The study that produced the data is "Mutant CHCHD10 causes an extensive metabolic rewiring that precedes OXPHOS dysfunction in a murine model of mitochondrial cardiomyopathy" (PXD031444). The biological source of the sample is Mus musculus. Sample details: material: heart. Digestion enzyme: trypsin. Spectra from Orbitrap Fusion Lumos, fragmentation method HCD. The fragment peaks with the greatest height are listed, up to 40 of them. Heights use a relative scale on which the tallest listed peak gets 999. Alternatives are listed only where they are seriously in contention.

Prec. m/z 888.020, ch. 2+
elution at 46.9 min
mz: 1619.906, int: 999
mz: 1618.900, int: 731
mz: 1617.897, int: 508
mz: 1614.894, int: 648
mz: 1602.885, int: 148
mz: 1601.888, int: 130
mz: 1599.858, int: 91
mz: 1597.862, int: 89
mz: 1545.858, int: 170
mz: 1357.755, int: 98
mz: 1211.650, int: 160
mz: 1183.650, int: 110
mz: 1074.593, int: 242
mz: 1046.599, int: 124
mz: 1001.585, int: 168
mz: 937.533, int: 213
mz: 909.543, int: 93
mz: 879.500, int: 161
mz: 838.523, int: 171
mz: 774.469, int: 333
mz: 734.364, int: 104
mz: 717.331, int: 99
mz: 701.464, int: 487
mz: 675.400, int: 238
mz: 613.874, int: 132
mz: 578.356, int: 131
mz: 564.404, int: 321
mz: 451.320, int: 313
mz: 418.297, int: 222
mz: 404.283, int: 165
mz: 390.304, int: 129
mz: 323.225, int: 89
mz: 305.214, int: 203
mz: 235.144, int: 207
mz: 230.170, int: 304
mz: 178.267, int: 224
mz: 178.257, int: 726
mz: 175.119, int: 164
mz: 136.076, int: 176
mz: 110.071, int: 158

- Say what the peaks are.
  110.071: imm. H
136.076: imm. Y
305.214: whole tag
390.304: a(1)
418.297: b(1)
451.320: y(1)
564.404: y(2)
675.400: b(4)
701.464: y(3)
774.469: b(5)
838.523: y(4)
909.543: a(6)
937.533: b(6)
1001.585: y(5)
1046.599: a(7)
1074.593: b(7)
1183.650: a(8)
1211.650: b(8)
1357.755: y(9)

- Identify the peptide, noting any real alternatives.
  (tmtpro)-IGAEVYHHLK(tmtpro), 90%

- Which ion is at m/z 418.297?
  At m/z 418.297: b(1), corresponding to the first residue (I), charge 1+.

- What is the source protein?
  Beta-enolase (Eno3, P21550), residues 184 to 193.